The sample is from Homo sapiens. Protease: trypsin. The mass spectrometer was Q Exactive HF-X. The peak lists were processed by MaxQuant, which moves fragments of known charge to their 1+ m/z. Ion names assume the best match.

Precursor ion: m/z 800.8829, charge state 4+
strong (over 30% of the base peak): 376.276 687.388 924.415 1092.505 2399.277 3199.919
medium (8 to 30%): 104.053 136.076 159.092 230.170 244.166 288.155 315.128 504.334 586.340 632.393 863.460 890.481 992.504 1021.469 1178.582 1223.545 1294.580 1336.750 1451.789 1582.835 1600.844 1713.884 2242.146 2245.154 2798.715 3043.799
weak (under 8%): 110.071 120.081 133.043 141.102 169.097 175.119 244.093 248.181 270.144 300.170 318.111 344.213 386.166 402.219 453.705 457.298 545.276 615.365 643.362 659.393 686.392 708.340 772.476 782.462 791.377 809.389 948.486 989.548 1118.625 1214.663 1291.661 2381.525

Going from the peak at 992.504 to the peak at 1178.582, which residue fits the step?
Between the peaks lies a gap of 186.078, matching tryptophan (W), for which the residue mass is 186.079.

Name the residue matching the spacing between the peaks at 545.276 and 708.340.
Gap 163.064: tyrosine (Y), residue mass 163.063.

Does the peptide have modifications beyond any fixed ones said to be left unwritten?
Yes. To report: a TMT 6/10/11-plex tag on the N-terminus, carbamidomethylation on C21 and a TMT 6/10/11-plex tag on K24.

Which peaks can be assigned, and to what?
| m/z | ion |
|---|---|
| 376.276 | y(1) +K[TMT6plex] |
| 504.334 | y(2) +Q |
| 632.393 | y(3) +Q |
| 863.460 | y(5) +AC[Carbamidomethyl] |
| 992.504 | y(6) +E |
| 1178.582 | y(7) +W |
| 1291.661 | y(8) +L |
| 545.276 | b(3) +[TMT6plex]-EEG |
| 708.340 | b(4) +Y |
| 809.389 | b(5) +T |
| 924.415 | b(6) +D |
| 1021.469 | b(7) +P |
| 1092.505 | b(8) +A |
| 1223.545 | b(9) +M |
| 1294.580 | b(10) +A |
| 615.365 | y(3)-NH3 |
| 791.377 | b(5)-H2O |
| 315.128 | internal AQD |
| 318.111 | internal DAM |
| 386.166 | internal AAQD |
| 104.053 | immonium M |
| 133.043 | immonium C(cam) |
| 136.076 | immonium Y |
| 159.092 | immonium W |
| 230.170 | whole tag |

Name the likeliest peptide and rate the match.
{"[TMT6plex]-EEGYTDPAMAAQDAMVLWEAC[Carbamidomethyl]QQK[TMT6plex]": "near certain"}

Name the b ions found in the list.
b3, b4, b5, b6, b7, b8, b9 and b10.